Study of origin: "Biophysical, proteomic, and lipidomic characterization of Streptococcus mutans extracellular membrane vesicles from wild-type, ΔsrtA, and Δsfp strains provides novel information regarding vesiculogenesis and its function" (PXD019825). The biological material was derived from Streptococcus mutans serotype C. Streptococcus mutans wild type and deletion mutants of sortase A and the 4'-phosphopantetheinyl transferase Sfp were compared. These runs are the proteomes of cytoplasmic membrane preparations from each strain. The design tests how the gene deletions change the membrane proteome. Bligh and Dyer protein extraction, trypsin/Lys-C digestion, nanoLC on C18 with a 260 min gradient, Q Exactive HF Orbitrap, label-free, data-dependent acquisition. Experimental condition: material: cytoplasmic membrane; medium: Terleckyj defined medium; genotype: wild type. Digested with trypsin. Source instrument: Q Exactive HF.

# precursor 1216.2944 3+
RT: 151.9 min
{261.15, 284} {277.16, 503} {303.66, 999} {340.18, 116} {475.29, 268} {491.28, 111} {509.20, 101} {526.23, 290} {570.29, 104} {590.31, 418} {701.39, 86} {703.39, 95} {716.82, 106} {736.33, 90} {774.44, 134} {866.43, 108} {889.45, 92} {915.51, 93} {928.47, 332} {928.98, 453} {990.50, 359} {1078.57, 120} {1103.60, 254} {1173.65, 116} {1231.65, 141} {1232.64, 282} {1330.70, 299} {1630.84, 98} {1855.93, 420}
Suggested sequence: YLLTPEIFTILETQEPGAGNEVQLTDAIDTLNK - 0.90
Modifications: none
Theoretical neutral mass: 3645.8665 Da
Precursor error: -1.4 ppm
Intensity explained: 73%
Bond coverage: 15 of 32
Protein match: UTP--glucose-1-phosphate uridylyltransferase (gluA, O66123)
Location: 213-245
Species: Streptococcus mutans
Observed mass: 3645.861 Da
Stretches of unproven order: Y1-L2, L3-T4, P5-T9, I10-E15, P16-A18, G19-E21, T30-L31, N32-K33
Peaks accounted for: y2 at 261.15 | b2 at 277.16 | internal PEI at 340.18 | y4 at 475.29 | b4 at 491.28 | internal PGAGNE at 526.23 | y5 at 590.31 | internal PEIFTI at 701.39 | y6 at 703.39 | y7 at 774.44 | y8 at 889.45 | y18 2+ at 928.47 | y18 2+ isotope at 928.98 | y9 at 990.50 | b9 at 1078.57 | y10 at 1103.60 | b10-H2O at 1173.65 | y11 at 1231.65 | y12 at 1330.70 | y15 at 1630.84 | y18 at 1855.93